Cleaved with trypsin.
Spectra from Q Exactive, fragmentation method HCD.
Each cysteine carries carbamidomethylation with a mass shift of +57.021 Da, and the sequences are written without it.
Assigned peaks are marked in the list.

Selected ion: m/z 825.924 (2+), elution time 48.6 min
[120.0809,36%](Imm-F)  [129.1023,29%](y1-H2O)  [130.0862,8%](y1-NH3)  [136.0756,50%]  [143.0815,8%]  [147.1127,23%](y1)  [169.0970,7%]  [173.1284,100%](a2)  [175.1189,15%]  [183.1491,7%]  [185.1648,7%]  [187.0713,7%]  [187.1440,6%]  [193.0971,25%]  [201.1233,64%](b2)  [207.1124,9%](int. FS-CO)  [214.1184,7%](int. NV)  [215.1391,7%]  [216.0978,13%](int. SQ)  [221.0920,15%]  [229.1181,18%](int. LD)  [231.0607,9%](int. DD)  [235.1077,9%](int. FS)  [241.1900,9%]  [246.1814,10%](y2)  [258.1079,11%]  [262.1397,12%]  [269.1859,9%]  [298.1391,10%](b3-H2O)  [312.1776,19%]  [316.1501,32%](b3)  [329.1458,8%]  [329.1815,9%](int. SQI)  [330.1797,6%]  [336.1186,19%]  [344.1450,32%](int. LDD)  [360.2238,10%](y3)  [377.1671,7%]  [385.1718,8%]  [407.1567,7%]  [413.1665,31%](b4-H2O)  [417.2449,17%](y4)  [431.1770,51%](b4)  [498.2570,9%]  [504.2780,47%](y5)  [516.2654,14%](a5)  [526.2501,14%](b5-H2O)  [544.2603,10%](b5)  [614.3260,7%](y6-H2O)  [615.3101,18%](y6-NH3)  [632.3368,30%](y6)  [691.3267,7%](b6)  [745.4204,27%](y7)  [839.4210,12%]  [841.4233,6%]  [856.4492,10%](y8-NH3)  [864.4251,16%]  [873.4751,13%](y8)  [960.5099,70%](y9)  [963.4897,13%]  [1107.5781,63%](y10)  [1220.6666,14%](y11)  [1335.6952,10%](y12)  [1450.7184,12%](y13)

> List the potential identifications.
SLDDLFSQIQSGNVK
Posterior probability: 0.99

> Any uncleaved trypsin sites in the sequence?
There are none.